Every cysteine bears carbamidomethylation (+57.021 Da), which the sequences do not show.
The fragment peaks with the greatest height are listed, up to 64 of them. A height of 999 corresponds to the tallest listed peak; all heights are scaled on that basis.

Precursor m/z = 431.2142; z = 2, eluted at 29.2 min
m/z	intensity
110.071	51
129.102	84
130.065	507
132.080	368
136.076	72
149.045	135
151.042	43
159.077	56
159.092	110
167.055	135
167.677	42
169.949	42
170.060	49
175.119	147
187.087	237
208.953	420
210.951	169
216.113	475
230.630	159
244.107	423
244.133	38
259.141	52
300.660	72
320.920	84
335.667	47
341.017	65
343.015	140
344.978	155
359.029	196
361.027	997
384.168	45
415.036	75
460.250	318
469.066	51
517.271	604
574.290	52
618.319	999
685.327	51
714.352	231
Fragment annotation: 175.12: y(1) +R; 460.25: y(4) +PST; 230.63: y(4)^2; 517.27: y(5) +G; 259.14: y(5)^2; 618.32: y(6) +T; 244.11: b(2) +GW; 300.66: y(6)-H2O^2; 384.17: b(4)-H2O; 216.11: a(2); 159.08: internal-TG; 159.09: immonium W
Candidates:
- GWTGPSTR [95%]
Modified residues: none
Chemical formula: C37H56N12O12
Calculated monoisotopic mass: 860.4141 Da
Matched intensity: 43%
Bond coverage: 4 of 7
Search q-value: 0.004
Source protein: Filaggrin (FLG, P20930)
Taxon: Homo sapiens
Precursor neutral mass: 860.414 Da

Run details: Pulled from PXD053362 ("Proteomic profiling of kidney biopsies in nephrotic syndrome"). The sample was prepared from Homo sapiens. Conditions of this sample: material: laser-microdissected kidney biopsy tissue (FFPE); clinical group: idiopathic nephrotic syndrome. Peptides were produced with trypsin as the protease. Instrument and fragmentation method: Orbitrap Exploris 480, HCD.